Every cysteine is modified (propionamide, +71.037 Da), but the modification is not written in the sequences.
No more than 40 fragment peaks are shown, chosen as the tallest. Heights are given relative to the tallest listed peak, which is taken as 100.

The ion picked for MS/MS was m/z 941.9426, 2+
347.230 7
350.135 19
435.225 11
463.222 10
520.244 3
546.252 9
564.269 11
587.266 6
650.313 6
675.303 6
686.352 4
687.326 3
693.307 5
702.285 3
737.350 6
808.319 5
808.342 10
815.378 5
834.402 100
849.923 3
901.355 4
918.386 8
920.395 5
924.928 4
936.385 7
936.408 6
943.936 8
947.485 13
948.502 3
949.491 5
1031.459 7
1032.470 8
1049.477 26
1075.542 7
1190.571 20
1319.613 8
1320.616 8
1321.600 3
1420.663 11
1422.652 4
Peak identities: y3 +SLK (347.230) | y5 +CE (650.313) | y6 +S (737.350) | y7 +P (834.402) | y8 +L (947.485) | y9 +Q (1075.542) | y10 +D (1190.571) | y11 +E (1319.613) | y12 +T (1420.663) | b3 +YAD (350.135) | b4 +L (463.222) | b5 +T (564.269) | b6 +E (693.307) | b7 +D (808.342) | b8 +Q (936.385) | b9 +L (1049.477) | b5-H2O (546.252) | b6-H2O (675.303) | b8-H2O (918.386) | b9-H2O (1031.459) | a4 (435.225) | b9-H2O M+1 (1032.470) | y11 M+1 (1320.616)
Candidates:
#1 YADLTEDQLPSCESLK (confident)
Calculated monoisotopic mass: 1881.8666 Da; Matched intensity: 81%; From protein: Phosphoglycerate mutase 1 (PGAM1, P18669); Location: 142-157; Protein's organism: Homo sapiens; Measured neutral mass: 1881.871 Da; Stretches of unproven order: Y1-D3, C12-E13, S14-K16

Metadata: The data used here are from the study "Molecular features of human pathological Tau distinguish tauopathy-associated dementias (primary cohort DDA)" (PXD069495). Material from Homo sapiens was analysed. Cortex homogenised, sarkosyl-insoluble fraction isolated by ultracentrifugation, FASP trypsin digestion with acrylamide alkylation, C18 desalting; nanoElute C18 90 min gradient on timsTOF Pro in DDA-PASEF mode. Conditions of this sample: material: cerebral cortex; clinical group: chronic traumatic encephalopathy; extract: sarkosyl-insoluble fraction. Enzyme: trypsin. Mass spectrometer used: timsTOF Pro.